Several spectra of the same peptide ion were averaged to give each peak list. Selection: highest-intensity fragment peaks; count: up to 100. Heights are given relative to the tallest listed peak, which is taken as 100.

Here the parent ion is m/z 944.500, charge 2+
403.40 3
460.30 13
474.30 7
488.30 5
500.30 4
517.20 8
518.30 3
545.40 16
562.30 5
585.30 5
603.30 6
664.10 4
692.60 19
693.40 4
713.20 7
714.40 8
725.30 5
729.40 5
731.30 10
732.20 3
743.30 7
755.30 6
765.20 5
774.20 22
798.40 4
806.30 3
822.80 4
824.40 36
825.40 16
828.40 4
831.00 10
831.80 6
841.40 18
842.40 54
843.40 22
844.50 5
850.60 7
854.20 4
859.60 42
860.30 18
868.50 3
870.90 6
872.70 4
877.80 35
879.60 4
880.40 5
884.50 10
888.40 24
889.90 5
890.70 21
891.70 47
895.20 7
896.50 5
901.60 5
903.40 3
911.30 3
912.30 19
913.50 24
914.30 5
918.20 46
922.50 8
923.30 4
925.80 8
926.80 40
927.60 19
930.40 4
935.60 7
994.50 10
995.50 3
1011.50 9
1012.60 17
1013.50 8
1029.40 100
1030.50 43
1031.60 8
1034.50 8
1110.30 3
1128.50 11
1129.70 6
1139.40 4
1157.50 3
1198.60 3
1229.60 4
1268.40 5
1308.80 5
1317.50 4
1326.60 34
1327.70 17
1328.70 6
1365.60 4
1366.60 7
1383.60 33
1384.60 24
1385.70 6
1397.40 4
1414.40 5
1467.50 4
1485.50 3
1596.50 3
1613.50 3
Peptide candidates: {"LGGNYGPTVAVQQEAQKK": 0.99}
Chemical formula: C82H134N24O27; Matched intensity: 36%; Bonds covered: 11 of 17; Protein's organism: Rattus norvegicus; Order not fixed by the main ion series: N4-Y5, V9-A10, V11-Q12, A15-K18
Identified fragments: y4 = 474.30 | y5-H2O = 585.30 | y5 = 603.30 | y13²⁺ = 692.60 | y6-H2O = 713.20 | y6 = 731.30 | b8-NH3 = 743.30 | y15²⁺ = 831.00 | b9-H2O or y7-H2O = 841.40 | y16²⁺ = 859.60 | y17²⁺ = 888.40 | b10-H2O = 912.30 | b10 = 930.40 | b11-H2O or y9-H2O = 1011.50 | y9 or b11 = 1029.40 | y10 = 1128.50 | y10 isotope = 1129.70 | b12-H2O = 1139.40 | b12 = 1157.50 | y11 = 1229.60 | y12 = 1326.60 | y12 isotope = 1327.70 | y13-H2O = 1365.60 | y13-NH3 = 1366.60 | y13 = 1383.60 | y13 isotope = 1384.60

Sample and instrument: Sample organism: Rattus norvegicus. Fragmentation used: CID. The fragment scans are low resolution (about ±0.5 m/z).